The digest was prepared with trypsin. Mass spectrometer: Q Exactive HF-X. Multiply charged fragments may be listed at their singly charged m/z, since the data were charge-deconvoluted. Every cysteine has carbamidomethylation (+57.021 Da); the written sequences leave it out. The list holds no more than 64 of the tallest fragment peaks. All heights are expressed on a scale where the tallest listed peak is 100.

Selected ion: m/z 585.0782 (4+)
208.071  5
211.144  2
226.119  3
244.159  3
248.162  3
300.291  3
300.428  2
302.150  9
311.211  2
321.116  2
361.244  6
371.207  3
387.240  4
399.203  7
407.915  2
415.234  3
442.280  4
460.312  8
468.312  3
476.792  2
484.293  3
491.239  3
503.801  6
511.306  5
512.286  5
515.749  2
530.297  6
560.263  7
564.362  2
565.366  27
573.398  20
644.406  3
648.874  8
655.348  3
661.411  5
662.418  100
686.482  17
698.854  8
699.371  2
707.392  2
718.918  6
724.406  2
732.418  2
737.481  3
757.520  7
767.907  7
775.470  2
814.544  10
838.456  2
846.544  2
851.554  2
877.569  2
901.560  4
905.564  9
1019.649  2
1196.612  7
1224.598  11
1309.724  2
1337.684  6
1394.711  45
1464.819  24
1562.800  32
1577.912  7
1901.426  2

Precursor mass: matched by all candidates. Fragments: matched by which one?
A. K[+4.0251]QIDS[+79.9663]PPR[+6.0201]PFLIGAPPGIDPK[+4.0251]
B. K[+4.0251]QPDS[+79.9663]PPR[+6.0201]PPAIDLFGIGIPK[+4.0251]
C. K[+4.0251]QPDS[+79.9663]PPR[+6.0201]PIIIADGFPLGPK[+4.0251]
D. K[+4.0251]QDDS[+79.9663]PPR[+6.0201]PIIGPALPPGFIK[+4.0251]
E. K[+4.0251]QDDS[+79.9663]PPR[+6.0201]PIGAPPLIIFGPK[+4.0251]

Answer D: K[+4.0251]QDDS[+79.9663]PPR[+6.0201]PIIGPALPPGFIK[+4.0251]. Compare the matched b and y ions: 1 for A, 0 for B, 2 for C, 9 for D and 4 for E.

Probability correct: 99%
Marked peaks: 662.418 [y(6)], 1394.711 [b(12)], 1562.800 [b(14)], 565.366 [y(5)], 1464.819 [b(14)-H3PO4], 1224.598 [b(10)], 302.150 [internal-PGF], 648.874 [b(12)-H3PO4^2], 560.263 [b(5)-H3PO4], 1577.912 [b(15)-H3PO4], 399.203 [internal-PPGF], 1196.612 [a(10)], 1337.684 [b(11)], 512.286 [internal-PPGFI], 226.119 [internal-GPA], 491.239 [b(4)], 415.234 [internal-PGFI], 244.159 [b(2)-NH3], 468.312 [y(4)], 211.144 [internal-PI], 846.544 [y(8)]